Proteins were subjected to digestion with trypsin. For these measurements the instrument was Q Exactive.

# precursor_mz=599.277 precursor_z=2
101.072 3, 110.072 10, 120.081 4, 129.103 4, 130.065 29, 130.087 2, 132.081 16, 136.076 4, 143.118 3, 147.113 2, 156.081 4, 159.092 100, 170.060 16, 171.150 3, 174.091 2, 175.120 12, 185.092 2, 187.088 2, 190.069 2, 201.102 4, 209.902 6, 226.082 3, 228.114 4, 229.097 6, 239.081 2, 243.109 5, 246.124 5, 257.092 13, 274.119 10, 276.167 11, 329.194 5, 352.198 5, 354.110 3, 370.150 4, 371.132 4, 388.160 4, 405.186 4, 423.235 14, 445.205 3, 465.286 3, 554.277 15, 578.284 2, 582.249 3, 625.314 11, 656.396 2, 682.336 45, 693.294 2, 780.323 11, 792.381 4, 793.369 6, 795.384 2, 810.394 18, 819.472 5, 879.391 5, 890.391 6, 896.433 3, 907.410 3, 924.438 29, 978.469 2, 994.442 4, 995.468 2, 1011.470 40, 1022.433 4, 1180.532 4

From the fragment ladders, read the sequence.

The precursor sits at m/z 599.277 with charge 2+, so the neutral mass is 1196.539 Da.

y series, C-terminal residue first, counted from water plus a proton (19.018):
y1 175.120: +156.102 = R
y2 276.167: +101.047 = T
y3 423.235: +147.068 = F
y4 554.277: +131.042 = M
y5 625.314: +71.037 = A
y6 682.336: +57.022 = G
y7 810.394: +128.058 = Q
y8 924.438: +114.044 = N
y9 1011.470: +87.032 = S
How far from the last y ion to MH+? 186.08 = W

Reading the b ions from the N-terminus, with a proton (1.007) as the start:
b2 274.119: +273.112 = a mass that would fit S + W
b3 388.160: +114.041 = N

Matched peptide: WSNQGAMFTR. Calculated mass: 1196.540 Da.

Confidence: confident, 99%
Peak labels: immonium Q = 101.072, immonium F = 120.081, immonium W = 159.092, y1 = 175.120, int NQ = 243.109, a2 = 246.124, b2 = 274.119, y2 = 276.167, b3-18 = 370.150, b3-17 = 371.132, b3 = 388.160, y3 = 423.235, y4 = 554.277, y5 = 625.314, y6 = 682.336, y7-18 = 792.381, y7-17 = 793.369, y7 = 810.394, y8-17 = 907.410, y8 = 924.438, y9-17 = 994.442, y9 = 1011.470